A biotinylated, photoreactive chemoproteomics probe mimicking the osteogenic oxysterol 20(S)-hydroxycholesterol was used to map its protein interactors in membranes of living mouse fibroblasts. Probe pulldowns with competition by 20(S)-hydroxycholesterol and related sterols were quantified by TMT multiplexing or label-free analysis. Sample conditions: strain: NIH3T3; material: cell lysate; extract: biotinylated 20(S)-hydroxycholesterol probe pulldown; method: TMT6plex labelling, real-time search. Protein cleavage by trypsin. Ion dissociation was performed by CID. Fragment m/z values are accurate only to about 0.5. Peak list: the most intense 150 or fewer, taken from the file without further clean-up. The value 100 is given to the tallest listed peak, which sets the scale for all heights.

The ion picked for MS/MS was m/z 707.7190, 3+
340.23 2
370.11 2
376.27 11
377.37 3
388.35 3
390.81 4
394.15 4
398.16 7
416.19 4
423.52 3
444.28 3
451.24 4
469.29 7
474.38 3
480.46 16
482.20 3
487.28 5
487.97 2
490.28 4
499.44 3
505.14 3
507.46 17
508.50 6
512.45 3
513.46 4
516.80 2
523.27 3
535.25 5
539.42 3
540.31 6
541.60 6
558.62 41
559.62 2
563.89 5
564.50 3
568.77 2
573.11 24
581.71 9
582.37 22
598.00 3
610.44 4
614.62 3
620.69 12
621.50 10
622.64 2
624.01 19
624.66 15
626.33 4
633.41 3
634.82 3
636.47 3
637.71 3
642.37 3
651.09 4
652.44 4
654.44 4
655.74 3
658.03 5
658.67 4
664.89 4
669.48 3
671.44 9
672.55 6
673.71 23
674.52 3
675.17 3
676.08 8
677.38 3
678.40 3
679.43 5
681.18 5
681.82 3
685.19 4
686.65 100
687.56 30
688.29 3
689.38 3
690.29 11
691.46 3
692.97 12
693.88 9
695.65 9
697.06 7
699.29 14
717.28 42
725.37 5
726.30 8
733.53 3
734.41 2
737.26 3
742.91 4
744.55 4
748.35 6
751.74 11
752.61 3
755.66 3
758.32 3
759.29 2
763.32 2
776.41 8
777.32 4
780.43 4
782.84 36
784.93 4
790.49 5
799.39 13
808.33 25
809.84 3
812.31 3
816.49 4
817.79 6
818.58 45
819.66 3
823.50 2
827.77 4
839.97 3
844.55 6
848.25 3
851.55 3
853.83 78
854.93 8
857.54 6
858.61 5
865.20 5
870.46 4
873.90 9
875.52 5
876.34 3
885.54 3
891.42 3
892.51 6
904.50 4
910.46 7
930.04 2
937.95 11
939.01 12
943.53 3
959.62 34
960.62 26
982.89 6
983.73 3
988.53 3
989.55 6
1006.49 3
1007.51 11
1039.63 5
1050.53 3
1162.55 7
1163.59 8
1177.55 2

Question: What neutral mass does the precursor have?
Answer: Mass (neutral) 2120.135 Da, computed as (m/z − 1.00728) × 3.

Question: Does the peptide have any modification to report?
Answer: Yes, specifically a TMT 6/10/11-plex tag on K18.

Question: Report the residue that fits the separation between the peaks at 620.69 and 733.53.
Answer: Difference 112.84, in line with leucine or isoleucine (L/I) (residue mass 113.08).

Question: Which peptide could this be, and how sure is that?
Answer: SGTGIAAMSVMRPELIMK[TMT6plex] (99%)

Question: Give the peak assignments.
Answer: 376.27 [y1], 507.46 [y2], 620.69 [y3], 733.53 [y4], 959.62 [y6], 480.46 [y6^2], 624.01 [y8^2], 673.71 [y9^2], 717.28 [y10^2], 782.84 [y11^2], 853.83 [y13^2], 939.01 [y15^2], 487.28 [b6], 776.41 [b9], 875.52 [b10], 581.71 [b12^2], 751.74 [b15^2], 808.33 [b16^2], 873.90 [b17^2], 671.44 [b8-18], 573.11 [b12-18^2], 558.62 [y7^2 or b7], 377.37 [y1+i], 508.50 [y2+i], 777.32 [b9+i], 876.34 [b10+i], 960.62 [y6+i]

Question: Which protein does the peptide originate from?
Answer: V-type proton ATPase 16 kDa proteolipid subunit c (Atp6v0c, P63082), residues 37 to 54.

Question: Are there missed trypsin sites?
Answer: No missed cleavages.

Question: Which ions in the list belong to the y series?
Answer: y1, y2, y3, y4, y6, y8, y9, y10, y11, y13 and y15.

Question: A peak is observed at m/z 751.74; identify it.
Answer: You are looking at b15^2 at m/z 751.74, which corresponds to the first 15 residues (SGTGIAAMSVMRPEL), charge 2+.